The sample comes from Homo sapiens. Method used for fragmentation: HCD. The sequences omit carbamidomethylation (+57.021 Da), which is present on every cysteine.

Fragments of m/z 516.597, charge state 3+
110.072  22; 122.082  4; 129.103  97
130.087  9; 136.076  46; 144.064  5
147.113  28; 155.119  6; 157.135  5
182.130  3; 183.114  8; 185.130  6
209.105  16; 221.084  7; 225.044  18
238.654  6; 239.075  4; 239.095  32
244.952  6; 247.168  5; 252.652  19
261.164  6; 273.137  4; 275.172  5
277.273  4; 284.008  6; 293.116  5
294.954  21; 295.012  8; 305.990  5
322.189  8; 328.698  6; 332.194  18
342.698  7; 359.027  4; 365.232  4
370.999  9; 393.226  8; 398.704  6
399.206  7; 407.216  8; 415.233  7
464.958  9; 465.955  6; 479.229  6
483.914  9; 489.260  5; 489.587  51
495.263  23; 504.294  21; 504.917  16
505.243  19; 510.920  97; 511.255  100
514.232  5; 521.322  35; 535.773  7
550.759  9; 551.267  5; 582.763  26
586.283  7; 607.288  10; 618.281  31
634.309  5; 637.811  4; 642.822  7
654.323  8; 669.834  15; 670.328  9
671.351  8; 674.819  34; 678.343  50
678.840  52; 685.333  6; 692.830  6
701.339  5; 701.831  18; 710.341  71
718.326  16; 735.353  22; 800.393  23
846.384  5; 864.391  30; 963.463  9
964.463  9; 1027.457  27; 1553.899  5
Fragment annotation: 147.113 y1 | 275.172 y2 | 332.194 y3 | 479.229 y4 | 607.288 y5 | 735.353 y6 | 864.391 y7 | 1027.457 y8 | 514.232 y8++ | 582.763 y9++ | 618.281 y10++ | 674.819 y11++ | 710.341 y12++ | 521.322 b5 | 261.164 b5++ | 342.698 b6++ | 407.216 b7++ | 701.339 b12++ | 129.103 y1-H2O | 130.087 y1-NH3 | 415.233 y4-CH4SO | 671.351 y6-CH4SO | 718.326 y6-NH3 | 800.393 y7-CH4SO | 846.384 y7-H2O | 963.463 y8-CH4SO | 550.759 y9-CH4SO++ | 586.283 y10-CH4SO++ | 642.822 y11-CH4SO++ | 678.343 y12-CH4SO++ | 701.831 y12-NH3++ | 182.130 b2-H2O | 183.114 b2-NH3 | 504.294 b5-NH3 | 252.652 b5-NH3++ | 398.704 b7-NH3++ | 692.830 b12-NH3++ | 495.263 prec-CH4SO+++ | 510.920 prec-NH3+++ | 157.135 int(AI-CO) | 185.130 int(AI) | 209.105 int(AH) | 293.116 int(YE) | 322.189 int(IAH) | 393.226 int(AIAH) | 110.072 imm H | 136.076 imm Y | 511.255 prec-NH3+++ isotope | 678.840 y12-CH4SO++ isotope | 964.463 y8-CH4SO isotope
Call: KAIAHYEQQM[Oxidation]GQK (99%)
Chemical formula: C66H106N20O21S; Explained intensity: 76%; Cleavages seen: 12 of 12; Observed mass: 1546.769 Da; Residues whose order the peaks leave open: none